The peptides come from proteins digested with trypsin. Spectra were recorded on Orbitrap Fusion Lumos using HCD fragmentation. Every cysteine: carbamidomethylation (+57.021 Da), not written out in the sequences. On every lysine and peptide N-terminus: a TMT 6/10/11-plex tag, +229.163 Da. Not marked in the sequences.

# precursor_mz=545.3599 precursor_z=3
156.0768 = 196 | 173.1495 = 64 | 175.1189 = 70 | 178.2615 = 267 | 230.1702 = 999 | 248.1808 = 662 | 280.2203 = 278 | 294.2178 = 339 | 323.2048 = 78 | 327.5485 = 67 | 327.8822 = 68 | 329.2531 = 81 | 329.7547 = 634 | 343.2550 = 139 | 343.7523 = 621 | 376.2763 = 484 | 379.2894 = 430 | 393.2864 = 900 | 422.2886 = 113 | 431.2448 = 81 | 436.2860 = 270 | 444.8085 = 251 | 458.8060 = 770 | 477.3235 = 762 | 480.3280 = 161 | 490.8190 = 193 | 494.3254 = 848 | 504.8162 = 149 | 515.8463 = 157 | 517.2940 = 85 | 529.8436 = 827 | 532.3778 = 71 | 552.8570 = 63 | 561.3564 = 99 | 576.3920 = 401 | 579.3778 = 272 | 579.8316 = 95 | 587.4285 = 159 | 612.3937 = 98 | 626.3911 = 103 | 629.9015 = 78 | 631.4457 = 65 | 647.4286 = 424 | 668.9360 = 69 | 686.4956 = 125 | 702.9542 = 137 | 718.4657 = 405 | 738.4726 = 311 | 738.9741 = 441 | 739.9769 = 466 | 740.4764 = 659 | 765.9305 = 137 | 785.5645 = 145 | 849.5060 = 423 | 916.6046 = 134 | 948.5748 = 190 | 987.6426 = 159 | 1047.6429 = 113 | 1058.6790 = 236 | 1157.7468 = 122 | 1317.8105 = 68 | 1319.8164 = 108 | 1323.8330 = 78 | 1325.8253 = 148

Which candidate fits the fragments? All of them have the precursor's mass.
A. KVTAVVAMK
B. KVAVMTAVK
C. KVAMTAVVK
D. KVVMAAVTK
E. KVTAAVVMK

Option D: KVVMAAVTK.

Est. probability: 0.99
Assignments:
y1: 376.2763
y2: 477.3235
y3: 576.3920
y4: 647.4286
y5: 718.4657
y6: 849.5060
y7: 948.5748
y8: 1047.6429
b1: 587.4285
b1++: 294.2178
b2: 686.4956
b2++: 343.7523
b3: 785.5645
b3++: 393.2864
b4: 916.6046
b4++: 458.8060
b5: 987.6426
b5++: 494.3254
b6: 1058.6790
b6++: 529.8436
b7: 1157.7468
b7++: 579.3778
b8++: 629.9015
cleaved tag: 230.1702